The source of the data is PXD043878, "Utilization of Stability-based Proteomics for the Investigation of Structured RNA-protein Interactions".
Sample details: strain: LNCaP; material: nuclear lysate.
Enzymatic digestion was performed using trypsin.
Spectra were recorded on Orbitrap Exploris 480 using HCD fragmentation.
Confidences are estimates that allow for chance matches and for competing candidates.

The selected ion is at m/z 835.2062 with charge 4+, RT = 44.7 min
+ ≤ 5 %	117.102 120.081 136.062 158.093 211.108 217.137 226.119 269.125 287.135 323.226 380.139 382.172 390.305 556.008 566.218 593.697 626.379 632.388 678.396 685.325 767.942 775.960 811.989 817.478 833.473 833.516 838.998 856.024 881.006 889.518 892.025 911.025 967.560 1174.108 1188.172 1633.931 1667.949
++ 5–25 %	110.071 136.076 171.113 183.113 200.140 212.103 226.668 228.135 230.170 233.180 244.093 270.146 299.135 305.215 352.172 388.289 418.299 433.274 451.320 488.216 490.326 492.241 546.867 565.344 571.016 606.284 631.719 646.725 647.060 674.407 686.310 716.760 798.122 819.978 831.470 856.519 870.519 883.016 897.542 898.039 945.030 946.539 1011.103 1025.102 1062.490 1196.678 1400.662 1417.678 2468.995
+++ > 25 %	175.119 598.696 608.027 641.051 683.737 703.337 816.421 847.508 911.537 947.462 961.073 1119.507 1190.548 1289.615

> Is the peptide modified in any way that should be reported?
Yes, this peptide carries a TMTpro tag on the N-terminus and a TMTpro tag on K2.

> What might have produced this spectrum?
1. (+304.21)-IK(+304.21)EIRESTGAQVQVAGDMLPNSTER (confident)

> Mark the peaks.
158.09	y1-NH3
171.11	internal VA
175.12	y1
200.14	internal QV-CO
212.10	internal PN
228.14	internal QV
244.09	internal AGD
287.14	y2-NH3
299.14	internal PNS
305.22	cleaved tag
352.17	y6++
390.31	a1
418.30	b1
490.33	b3++
492.24	y4
546.87	b4++
565.34	b10+++
606.28	y5
608.03	b11+++
641.05	b12+++
683.74	b13+++
685.33	y6-H2O
686.31	y6-NH3
703.34	y6
716.76	b14+++
811.99	b9++
816.42	y7
839.00	b10-NH3++
847.51	b10++
911.54	b11++
947.46	y8
961.07	b12++
1025.10	b13++
1062.49	y9
1119.51	y10
1190.55	y11
1289.62	y12
1417.68	y13